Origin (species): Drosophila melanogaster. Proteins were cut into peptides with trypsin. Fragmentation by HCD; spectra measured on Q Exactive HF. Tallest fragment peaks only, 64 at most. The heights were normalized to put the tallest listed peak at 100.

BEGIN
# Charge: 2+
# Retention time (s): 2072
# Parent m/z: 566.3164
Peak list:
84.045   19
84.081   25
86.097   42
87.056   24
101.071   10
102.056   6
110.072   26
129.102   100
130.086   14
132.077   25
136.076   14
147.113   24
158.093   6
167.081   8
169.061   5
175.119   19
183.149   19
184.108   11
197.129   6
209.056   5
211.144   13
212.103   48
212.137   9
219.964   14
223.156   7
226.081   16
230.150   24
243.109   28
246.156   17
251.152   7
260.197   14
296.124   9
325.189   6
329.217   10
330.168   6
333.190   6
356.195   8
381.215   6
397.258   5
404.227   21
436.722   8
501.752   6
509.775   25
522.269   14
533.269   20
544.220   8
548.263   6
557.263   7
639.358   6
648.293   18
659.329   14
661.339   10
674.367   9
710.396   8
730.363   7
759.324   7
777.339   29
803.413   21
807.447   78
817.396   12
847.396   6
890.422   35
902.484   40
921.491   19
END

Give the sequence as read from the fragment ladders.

Neutral mass 1130.618 Da (precursor m/z 566.3164, 2+).

Reading the y ions from the C-terminus, with water plus a proton (19.018) as the start:
y1 147.113: +128.095 = K
y2 260.197: +113.084 = L/I
y3 397.258: +137.061 = H
y5 639.358: +242.100 = possibly N + Q (order not shown)
y6 710.396: +71.038 = A
y7 807.447: +97.051 = P
y8 921.491: +114.044 = N
MH+ minus the last y ion: 210.13 = possibly L/I + P (order not shown)

Start at 1.007 (a proton) and follow the b series from the N-terminus:
b2 211.144: +210.137 = possibly L/I + P (order not shown)
b3 325.189: +114.045 = N

Reading, N- to C-terminus: [gap 210.137]NPA[gap 242.100]HLK (unresolved stretches are given as masses). Leu and Ile weigh the same, so both are written L.

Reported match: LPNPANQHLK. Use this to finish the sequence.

210.137 = LP (calculated 210.137)
242.100 = NQ (calculated 242.102)
Total: 1130.620 Da calculated, 1130.618 Da from the precursor.

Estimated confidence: very strong
What each peak is: y1 147.11, y2 260.20, y3 397.26, y5 639.36, y6 710.40, y7 807.45, y7^2+ 404.23, y8 921.49, y9^2+ 509.78, b2 211.14, b3 325.19, b8^2+ 436.72, y1-H2O 129.10, y1-NH3 130.09, a2 183.15, PANQHL internal 661.34, Q-NH3 immonium 84.05, K-NH3 immonium 84.08, L/I immonium 86.10, N immonium 87.06, Q immonium 101.07, H immonium 110.07